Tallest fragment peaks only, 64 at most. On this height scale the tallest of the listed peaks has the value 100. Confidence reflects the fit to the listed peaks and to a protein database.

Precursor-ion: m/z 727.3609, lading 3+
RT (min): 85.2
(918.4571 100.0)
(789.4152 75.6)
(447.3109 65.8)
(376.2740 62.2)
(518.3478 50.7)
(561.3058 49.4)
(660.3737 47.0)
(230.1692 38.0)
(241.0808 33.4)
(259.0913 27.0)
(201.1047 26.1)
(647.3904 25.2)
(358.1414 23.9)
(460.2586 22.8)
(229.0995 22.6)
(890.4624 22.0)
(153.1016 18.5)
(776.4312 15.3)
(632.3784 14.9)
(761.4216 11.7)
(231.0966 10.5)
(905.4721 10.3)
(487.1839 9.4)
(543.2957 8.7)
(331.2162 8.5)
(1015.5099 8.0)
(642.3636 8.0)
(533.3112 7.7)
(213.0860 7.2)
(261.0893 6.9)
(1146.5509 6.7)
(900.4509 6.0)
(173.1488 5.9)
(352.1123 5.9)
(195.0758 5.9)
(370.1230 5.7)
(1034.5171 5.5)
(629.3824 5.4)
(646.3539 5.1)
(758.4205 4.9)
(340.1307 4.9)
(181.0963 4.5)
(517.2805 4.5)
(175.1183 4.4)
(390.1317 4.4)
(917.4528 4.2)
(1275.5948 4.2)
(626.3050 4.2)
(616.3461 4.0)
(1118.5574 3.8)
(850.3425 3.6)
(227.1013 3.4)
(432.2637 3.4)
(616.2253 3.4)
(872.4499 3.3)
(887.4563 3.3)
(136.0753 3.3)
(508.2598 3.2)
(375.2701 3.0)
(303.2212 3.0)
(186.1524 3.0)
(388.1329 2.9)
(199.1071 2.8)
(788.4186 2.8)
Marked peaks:
m/z 918.46: b(6)+
m/z 789.42: b(5)+
m/z 447.31: y(2)+
m/z 376.27: y(1)+
m/z 518.35: y(3)+
m/z 561.31: b(3)+
m/z 660.37: b(4)+
m/z 230.17: intact tag
m/z 241.08: internal EE-H2O
m/z 259.09: internal EE
m/z 201.10: internal PM-CO
m/z 647.39: y(4)+
m/z 358.14: internal EPM
m/z 460.26: b(2)+
m/z 229.10: internal PM
m/z 890.46: a(6)+
m/z 776.43: y(5)+
m/z 632.38: a(4)+
m/z 761.42: a(5)+
m/z 231.10: internal ET
m/z 905.47: y(6)+
m/z 487.18: internal EEPM
m/z 543.30: b(3)-H2O+
m/z 331.22: b(1)+
m/z 1015.51: b(7)+
m/z 642.36: b(4)-H2O+
m/z 533.31: a(3)+
m/z 213.09: internal ET-H2O
m/z 261.09: internal ME
m/z 1146.55: b(8)+
m/z 900.45: b(6)-H2O+
m/z 370.12: internal EEE-H2O
m/z 1034.52: y(7)+
m/z 629.38: y(4)-H2O+
m/z 758.42: y(5)-H2O+
m/z 340.13: internal EPM-H2O
m/z 390.13: internal MEE
m/z 1275.59: b(9)+
m/z 1118.56: a(8)+
m/z 227.10: internal EP
m/z 432.26: a(2)+
m/z 616.23: internal PMEEE
m/z 887.46: y(6)-H2O+
m/z 303.22: a(1)+
m/z 388.13: internal EEE
m/z 199.11: internal EP-CO
Possible sequences:
- [TMT6plex]-TETVEEPMEEEEAAK[TMT6plex] - 99%
PTMs: a TMT 6/10/11-plex tag on the N-terminus and a TMT 6/10/11-plex tag on K15
Chemical formula: C86[13C]8H152N18[15N]2O36S
Monoisotopic mass: 2179.0608 Da
Cleavages seen: 14 of 14
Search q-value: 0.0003
Taxon: Homo sapiens

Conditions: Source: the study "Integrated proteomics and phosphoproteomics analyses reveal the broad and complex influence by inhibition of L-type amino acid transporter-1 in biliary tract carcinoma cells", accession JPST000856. Species sampled: Homo sapiens. The sample: strain: HuCCT1; material: biliary tract cancer cells; extract: whole proteome. The sample was digested using trypsin. The peptides were measured on Q Exactive.